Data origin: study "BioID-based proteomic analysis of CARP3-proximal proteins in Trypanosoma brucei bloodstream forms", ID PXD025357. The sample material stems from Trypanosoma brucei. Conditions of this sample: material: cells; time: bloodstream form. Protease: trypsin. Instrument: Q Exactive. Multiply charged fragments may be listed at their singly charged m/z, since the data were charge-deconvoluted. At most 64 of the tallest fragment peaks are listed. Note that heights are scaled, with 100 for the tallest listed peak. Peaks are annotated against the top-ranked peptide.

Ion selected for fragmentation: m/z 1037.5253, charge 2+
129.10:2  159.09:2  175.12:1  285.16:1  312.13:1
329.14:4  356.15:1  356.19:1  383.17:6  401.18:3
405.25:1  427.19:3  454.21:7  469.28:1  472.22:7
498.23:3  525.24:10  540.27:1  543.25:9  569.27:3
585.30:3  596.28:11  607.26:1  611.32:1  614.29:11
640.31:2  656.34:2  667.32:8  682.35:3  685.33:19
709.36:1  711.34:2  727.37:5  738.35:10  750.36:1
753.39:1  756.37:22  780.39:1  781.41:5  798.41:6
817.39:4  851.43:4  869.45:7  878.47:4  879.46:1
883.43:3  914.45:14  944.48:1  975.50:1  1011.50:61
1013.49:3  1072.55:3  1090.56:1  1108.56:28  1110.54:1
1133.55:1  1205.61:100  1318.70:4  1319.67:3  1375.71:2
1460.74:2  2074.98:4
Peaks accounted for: y(5)+ 607.26, y(7)+ 817.39, y(8)+ 914.45, y(9)+ 1011.50, y(10)+ 1108.56, y(11)+ 1205.61, y(12)+ 1318.70, b(6)+ 401.18, b(7)+ 472.22, b(8)+ 543.25, b(9)+ 614.29, b(10)+ 685.33, b(11)+ 756.37, b(12)+ 869.45, b(5)-H2O+ 312.13, b(6)-H2O+ 383.17, b(7)-H2O+ 454.21, b(8)-H2O+ 525.24, b(9)-H2O+ 596.28, b(10)-H2O+ 667.32, b(11)-H2O+ 738.35, internal-AAAA 285.16, internal-LPPP 405.25
Ranked matches:
1) SGGGAAAAAAALPPPPPISEEKD [0.99]
Elemental formula: C90H144N24O32
Cleavages seen: 12 of 22
From protein: Kinesin-like protein (Tb10.61.1750, Q388B7)
Position in protein: 366-388
Species: Trypanosoma brucei
Observed mass: 2073.036 Da
Specificity: one end was not made by the enzyme